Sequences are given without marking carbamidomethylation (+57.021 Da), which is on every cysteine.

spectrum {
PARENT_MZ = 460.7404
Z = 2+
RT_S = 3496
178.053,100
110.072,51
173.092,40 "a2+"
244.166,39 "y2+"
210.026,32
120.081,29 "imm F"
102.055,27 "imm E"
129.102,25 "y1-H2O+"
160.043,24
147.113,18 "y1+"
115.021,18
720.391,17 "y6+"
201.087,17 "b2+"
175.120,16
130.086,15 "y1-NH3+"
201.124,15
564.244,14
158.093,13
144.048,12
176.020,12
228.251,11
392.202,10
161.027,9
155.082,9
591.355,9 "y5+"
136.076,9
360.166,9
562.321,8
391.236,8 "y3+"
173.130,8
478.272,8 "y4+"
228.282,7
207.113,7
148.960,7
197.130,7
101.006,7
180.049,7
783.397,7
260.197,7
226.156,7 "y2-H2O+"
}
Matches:
1. AEELSFPK (very high, 99%)
Matched intensity: 37%
Cleavages seen: 6 of 7
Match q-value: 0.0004
Order not shown by the fragments: A1-E2

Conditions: Sampled organism(s): Temnothorax nylanderi. Haemolymph in ammonium bicarbonate, reduced (DTT), alkylated (iodoacetamide), LysC/trypsin digested, C18 StageTip; nanoLC 50 cm C18, 90 min gradient, Orbitrap Exploris 480 Top20 DDA with HCD. Proteolytic enzyme: trypsin. Fragmentation type: HCD.